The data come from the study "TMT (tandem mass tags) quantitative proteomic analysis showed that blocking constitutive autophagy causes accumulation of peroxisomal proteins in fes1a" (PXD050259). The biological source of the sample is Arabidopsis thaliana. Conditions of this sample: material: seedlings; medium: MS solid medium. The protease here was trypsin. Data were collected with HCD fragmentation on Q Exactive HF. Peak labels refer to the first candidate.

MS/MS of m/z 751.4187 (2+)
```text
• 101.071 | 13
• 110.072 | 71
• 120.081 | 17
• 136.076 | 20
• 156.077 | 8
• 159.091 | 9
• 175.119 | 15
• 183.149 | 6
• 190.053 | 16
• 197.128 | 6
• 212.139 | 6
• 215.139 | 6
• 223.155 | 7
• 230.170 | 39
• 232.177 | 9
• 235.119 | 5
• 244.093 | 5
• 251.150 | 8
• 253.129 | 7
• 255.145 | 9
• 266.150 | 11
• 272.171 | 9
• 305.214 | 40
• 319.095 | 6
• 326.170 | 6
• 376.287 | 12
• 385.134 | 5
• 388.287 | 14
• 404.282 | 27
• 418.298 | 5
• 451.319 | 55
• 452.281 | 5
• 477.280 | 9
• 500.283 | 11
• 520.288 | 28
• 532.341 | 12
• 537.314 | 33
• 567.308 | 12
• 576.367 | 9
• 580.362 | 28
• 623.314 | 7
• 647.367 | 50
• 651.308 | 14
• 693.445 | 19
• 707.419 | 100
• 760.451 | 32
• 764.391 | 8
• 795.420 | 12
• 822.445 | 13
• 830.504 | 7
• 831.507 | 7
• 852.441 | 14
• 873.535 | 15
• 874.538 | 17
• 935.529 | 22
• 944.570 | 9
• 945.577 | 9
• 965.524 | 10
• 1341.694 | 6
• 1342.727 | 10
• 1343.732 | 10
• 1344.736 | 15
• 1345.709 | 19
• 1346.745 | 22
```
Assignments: 175.12: y1 +R, 272.17: y2 +P, 537.31: y5 +PPA, 707.42: y7 +GI, 822.45: y8 +N[Deamidated], 935.53: y9 +L, 452.28: b1 +[TMTpro]-F, 567.31: b2 +D, 795.42: b4 +LN[Deamidated], 852.44: b5 +G, 965.52: b6 +I, 255.15: y2-17, 520.29: y5-17, 266.15: int PPA, 120.08: imm F, 305.21: cleaved tag
Interpretation: [TMTpro]-FDLN[Deamidated]GIPPAPR 0.99
Modified residues: a TMTpro tag on the N-terminus and deamidation on N4
Calculated monoisotopic mass: 1500.8261 Da
Precursor mass error: -2.2 ppm
Share of listed intensity explained: 33%
Bonds covered: 8 of 10
Observed mass: 1500.823 Da
Residues whose order the peaks leave open: P7-A9